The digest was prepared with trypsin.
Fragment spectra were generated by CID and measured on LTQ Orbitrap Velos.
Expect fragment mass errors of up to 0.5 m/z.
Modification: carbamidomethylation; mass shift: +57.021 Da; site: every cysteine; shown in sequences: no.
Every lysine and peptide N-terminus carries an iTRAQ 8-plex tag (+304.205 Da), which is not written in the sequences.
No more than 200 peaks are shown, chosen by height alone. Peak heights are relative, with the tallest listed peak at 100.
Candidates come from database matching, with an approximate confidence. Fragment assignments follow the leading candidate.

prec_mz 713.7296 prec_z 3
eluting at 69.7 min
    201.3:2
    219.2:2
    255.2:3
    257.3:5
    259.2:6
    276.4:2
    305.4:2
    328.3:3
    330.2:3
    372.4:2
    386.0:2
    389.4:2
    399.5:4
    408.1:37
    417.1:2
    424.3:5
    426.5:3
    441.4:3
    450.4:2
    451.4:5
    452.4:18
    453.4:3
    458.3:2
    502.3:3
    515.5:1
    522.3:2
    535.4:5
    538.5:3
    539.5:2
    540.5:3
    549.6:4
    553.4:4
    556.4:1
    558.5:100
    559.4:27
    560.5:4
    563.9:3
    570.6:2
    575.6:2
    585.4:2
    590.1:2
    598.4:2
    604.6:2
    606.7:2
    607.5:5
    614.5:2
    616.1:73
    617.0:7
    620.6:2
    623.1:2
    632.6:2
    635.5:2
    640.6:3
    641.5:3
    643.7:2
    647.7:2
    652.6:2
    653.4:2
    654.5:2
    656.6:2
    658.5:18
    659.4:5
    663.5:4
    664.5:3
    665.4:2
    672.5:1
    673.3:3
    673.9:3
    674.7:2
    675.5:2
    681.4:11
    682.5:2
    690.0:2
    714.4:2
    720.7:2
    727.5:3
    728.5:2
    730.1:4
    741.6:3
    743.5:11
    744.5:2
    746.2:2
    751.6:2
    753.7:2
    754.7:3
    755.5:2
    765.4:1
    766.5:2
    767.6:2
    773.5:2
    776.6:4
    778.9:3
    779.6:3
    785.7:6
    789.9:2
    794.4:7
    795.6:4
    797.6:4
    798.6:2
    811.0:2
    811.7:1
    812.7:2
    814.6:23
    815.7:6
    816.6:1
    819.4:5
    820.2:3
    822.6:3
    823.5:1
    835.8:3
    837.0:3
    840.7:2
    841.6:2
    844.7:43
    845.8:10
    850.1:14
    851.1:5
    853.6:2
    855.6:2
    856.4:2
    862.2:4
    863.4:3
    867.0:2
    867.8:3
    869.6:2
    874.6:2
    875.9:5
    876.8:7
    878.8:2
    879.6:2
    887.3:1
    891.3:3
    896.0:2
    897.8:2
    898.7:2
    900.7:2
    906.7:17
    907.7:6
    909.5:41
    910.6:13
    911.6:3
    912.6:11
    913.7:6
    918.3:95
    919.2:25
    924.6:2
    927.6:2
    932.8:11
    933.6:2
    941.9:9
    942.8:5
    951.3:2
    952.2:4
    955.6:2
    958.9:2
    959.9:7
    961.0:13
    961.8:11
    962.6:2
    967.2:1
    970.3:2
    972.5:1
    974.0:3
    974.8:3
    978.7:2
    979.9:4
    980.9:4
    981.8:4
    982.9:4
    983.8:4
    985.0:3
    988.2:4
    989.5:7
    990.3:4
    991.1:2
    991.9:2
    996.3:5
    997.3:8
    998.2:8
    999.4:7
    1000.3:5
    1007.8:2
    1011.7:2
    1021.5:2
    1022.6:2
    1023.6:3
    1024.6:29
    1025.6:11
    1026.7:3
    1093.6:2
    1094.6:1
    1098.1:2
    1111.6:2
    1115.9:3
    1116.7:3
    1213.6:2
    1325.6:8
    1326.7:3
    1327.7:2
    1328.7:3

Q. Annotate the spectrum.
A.
ion	m/z
y3	389.4
y7^2+	408.1
a1	424.3
b1	452.4
b1 isotope	453.4
y4	502.3
b2-H2O	535.4
b2	553.4
y10^2+	558.5
y5	559.4
y5 isotope	560.5
y11^2+	616.1
a3	653.4
y6	658.5
y6 isotope	659.4
b3	681.4
b3 isotope	682.5
y7	814.6
y7 isotope	815.7
y15^2+	844.7
b5	909.5
b5 isotope	910.6
y8-NH3	912.6
y8-NH3 isotope	913.7
b14^2+	932.8
b6	1024.6
b6 isotope	1025.6
b9	1325.6
b9 isotope	1326.7

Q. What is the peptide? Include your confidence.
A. FTQLDDSVDRVGLITR
Confidence: 0.99

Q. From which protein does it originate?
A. Nitric oxide synthase-interacting protein (Nosip, A0A8I5ZL30, Rattus norvegicus), residues 229 to 244.

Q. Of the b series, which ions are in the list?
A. b1, b2, b3, b5, b6, b9 and b14.